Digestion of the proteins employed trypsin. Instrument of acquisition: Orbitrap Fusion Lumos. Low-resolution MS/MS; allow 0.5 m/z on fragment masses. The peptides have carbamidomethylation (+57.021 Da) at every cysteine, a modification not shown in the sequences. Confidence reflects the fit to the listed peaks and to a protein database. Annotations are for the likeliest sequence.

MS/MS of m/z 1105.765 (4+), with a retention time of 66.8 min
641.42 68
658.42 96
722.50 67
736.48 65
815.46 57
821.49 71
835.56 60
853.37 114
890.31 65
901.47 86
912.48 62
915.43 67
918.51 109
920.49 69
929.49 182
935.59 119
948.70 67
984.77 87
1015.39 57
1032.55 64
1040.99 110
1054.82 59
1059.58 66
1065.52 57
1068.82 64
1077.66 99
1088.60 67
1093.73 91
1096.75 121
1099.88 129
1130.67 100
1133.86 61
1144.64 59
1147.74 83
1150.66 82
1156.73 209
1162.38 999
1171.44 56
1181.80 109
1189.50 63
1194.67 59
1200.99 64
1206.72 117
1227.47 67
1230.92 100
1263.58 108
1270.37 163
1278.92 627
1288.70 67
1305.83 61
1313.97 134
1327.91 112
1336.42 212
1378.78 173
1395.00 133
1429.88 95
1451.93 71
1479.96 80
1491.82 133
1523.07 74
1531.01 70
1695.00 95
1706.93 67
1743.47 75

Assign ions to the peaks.
y6 (722.50), y7 (835.56), y8 (948.70), y9 (1077.66), y10 (1206.72), y12 (1378.78), y13 (1491.82), y15 (1706.93), y17^2 (984.77), y19^2 (1099.88), y21^2 (1230.92), y22^2 (1278.92), y22^3 (853.37), y23^2 (1336.42), y25^2 (1479.96), y29^2 (1695.00), y30^2 (1743.47), y30^3 (1162.38), b6 (658.42), b7 (821.49), b8 (935.59), b9 (1032.55), y22-H2O^2 (1270.37), b6-NH3 (641.42)

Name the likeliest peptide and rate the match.
TSQQNVYNPPDMSTWNPFDDDNFSKLTAEELLNKDFAK
Match confidence: 0.99
Other contenders: n/a

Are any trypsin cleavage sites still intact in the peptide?
Count: 2. Location: after K25 and K34.

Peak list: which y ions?
y6, y7, y8, y9, y10, y12, y13, y15, y17, y19, y21, y22, y23, y25, y29 and y30.

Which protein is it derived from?
AP2-associated protein kinase 1 isoform X1 (AAK1, A0ABM5EP71), residues 683 to 720.

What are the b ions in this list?
b6, b7, b8 and b9.